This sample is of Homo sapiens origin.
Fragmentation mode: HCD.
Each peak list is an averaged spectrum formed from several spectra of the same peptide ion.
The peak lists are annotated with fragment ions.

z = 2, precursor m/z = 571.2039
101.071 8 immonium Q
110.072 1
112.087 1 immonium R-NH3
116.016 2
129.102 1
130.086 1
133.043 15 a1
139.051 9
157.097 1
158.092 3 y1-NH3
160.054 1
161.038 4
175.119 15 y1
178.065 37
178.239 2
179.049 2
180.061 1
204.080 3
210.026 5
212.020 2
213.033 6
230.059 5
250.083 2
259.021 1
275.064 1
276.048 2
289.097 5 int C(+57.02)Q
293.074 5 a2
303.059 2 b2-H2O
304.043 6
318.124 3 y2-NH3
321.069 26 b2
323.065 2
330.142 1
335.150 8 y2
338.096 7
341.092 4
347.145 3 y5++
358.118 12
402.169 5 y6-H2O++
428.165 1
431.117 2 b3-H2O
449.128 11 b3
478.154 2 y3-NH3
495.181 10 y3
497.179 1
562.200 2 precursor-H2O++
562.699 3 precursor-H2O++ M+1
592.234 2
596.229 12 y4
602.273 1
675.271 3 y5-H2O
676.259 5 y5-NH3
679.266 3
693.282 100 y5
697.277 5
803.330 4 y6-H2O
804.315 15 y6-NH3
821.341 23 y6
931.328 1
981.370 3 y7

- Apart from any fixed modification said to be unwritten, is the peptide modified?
  Yes. Modification list: carbamidomethylation on C1, carbamidomethylation on C2, carbamidomethylation on C6 and carbamidomethylation on C7.

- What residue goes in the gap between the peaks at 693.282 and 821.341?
  Measured gap 128.059 versus residue mass 128.059: a match to glutamine (Q).

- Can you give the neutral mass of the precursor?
  Computed: 1140.393 Da. Method: (m/z − 1.00728) × 2.

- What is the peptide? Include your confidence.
  C(+57.02)C(+57.02)QPTC(+57.02)C(+57.02)R
Reliability: confident

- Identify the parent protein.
  Keratin-associated protein 9-3 (KRTAP9-3, Q9BYQ3), residues 8 to 15 (other genes whose proteins hold it: 15).